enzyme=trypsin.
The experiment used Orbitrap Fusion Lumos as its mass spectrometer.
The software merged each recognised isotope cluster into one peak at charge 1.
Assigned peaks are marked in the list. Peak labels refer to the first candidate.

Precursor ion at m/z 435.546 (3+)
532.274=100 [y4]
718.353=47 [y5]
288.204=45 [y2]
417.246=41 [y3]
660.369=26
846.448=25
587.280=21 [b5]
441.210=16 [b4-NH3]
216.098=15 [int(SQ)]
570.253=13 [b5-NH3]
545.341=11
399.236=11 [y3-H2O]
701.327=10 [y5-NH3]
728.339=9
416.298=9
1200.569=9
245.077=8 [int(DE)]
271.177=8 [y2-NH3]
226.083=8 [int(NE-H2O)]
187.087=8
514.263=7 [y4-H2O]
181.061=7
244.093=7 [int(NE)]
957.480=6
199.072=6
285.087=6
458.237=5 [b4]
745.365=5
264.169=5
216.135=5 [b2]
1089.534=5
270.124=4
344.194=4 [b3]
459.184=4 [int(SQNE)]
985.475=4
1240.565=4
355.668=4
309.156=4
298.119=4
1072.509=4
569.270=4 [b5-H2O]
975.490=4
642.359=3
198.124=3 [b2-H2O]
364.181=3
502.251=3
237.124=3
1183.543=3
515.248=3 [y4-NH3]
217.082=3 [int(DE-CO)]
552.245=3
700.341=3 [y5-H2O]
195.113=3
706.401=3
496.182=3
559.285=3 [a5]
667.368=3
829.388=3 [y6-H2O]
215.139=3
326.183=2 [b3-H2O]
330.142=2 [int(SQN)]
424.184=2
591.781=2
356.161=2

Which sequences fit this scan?
KSQNEWDELR
Posterior probability: 90%
Alternative assignments: none found

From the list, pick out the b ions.
b2, b3, b4 and b5.

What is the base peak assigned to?
Peak at m/z 532.274, assigned y4: the last 4 residues (DELR), charge 1+.

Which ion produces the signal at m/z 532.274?
The ion y4 gives the peak at m/z 532.274; it corresponds to the last 4 residues (DELR), charge 1+.